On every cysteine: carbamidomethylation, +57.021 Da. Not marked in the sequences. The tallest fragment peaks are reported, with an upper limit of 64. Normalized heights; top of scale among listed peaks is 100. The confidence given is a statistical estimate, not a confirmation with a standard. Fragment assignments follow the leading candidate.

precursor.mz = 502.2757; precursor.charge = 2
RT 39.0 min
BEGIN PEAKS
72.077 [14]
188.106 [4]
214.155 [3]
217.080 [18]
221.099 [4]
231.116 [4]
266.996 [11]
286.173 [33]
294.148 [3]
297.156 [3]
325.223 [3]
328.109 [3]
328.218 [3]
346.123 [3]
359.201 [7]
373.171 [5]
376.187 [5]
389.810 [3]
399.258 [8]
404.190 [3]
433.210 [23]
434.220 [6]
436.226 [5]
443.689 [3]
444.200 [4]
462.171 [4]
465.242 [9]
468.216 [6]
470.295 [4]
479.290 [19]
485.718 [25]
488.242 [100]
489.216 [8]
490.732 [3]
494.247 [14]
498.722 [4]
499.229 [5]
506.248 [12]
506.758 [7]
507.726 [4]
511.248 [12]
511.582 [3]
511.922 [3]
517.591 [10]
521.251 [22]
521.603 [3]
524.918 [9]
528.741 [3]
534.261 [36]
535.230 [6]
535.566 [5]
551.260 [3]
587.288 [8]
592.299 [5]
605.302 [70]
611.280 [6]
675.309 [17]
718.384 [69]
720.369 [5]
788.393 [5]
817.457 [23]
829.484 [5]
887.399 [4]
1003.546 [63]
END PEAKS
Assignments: y4 at 376.187, y5 +G at 433.210, y6 +T at 534.261, y7 +A at 605.302, y8 +I at 718.384, y9 +V at 817.457, b3 +SVV at 286.173, b4 +I at 399.258, b5 +A at 470.295, y7-H2O at 587.288, y7-H2O^2 at 294.148, precursor at 1003.546
What it could be: {"SVVIATGGSGR": 0.90}
Formula: C41H74N14O15; Mass error: -8.9 ppm; Neutral mass: 1002.537 Da; Order taken from the database: S1-V2, G8-R11

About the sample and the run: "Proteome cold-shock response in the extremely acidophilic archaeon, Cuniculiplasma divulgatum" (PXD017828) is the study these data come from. Sample organism: Cuniculiplasma divulgatum. Conditions of this sample: strain: S5 (JCM 30642T); material: cells; medium: modified DSMZ medium 88. Digestion was done with trypsin.